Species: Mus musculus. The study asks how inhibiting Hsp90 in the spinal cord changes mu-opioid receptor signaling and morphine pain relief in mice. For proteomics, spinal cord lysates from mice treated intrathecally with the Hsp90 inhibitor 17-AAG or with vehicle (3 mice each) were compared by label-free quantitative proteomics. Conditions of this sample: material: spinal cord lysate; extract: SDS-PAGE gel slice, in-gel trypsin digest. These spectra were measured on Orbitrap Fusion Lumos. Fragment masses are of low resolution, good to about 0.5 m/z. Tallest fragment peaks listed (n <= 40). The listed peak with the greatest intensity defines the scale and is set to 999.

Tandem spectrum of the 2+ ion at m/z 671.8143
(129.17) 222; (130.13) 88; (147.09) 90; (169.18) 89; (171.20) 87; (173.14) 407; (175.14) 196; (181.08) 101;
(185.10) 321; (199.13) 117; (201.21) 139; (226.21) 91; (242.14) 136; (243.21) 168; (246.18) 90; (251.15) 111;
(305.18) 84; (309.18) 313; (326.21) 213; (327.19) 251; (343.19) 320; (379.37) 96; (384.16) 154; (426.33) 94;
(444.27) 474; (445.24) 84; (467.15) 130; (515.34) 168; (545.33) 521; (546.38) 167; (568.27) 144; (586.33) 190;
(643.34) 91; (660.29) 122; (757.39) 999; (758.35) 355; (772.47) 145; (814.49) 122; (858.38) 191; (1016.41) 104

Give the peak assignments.
171.20 is a2; 175.14 is y1; 181.08 is b2-H2O; 199.13 is b2; 246.18 is y2; 309.18 is b3-H2O; 326.21 is y3-NH3; 327.19 is b3; 343.19 is y3; 379.37 is y7(2+); 384.16 is b4; 426.33 is y4-H2O; 444.27 is y4; 445.24 is y4 M+1; 467.15 is b5-H2O; 545.33 is y5; 546.38 is y5 M+1; 568.27 is b6-H2O; 586.33 is b6; 643.34 is y6-NH3; 660.29 is y6; 757.39 is y7; 758.35 is y7 M+1; 858.38 is y8; 1016.41 is y10

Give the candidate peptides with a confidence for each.
(-17.03)-QSQGTTPDTTPAR
Estimated probability: 99%